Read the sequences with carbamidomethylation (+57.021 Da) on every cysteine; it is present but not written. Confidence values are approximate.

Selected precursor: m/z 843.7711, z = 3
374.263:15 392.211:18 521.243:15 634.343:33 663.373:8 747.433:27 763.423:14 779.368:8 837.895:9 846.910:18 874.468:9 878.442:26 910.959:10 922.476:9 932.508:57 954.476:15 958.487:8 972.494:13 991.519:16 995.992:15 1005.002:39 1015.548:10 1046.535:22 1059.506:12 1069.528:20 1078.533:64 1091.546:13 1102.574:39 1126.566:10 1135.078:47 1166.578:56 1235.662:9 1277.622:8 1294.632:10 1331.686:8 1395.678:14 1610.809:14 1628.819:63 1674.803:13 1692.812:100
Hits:
1) LFLFTSKPEATQSM(ox)GQILESSAK (0.99)
Formula: C112H181N27O37S | Error: +3.3 ppm | Explained intensity: 79% | Bonds covered: 13 of 22 | Observed mass: 2528.291 Da
Fragment ions: y4 (392.211), y6 (634.343), y7 (747.433), y9 (932.508), y11 (1166.578), y12 (1294.632), y13 (1395.678), y16 (1692.812), y16²⁺ (846.910), y17²⁺ (910.959), y18²⁺ (954.476), y19²⁺ (1005.002), y20²⁺ (1078.533), y21²⁺ (1135.078), b11 (1235.662), y10-CH4SO (1015.548), y11-CH4SO (1102.574), y12-NH3 (1277.622), y13-CH4SO (1331.686), y16-CH4SO (1628.819), y16-H2O (1674.803), y16-H2O²⁺ (837.895), y18-CH4SO²⁺ (922.476), y19-H2O²⁺ (995.992), y20-CH4SO²⁺ (1046.535), y21-NH3²⁺ (1126.566)

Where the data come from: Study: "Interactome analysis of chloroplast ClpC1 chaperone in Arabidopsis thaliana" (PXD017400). Source species: Arabidopsis thaliana. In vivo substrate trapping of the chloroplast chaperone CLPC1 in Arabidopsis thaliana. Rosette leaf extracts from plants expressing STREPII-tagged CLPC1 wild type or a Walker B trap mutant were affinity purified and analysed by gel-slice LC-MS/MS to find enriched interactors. Digestion protease: trypsin. Instrument used: Q Exactive.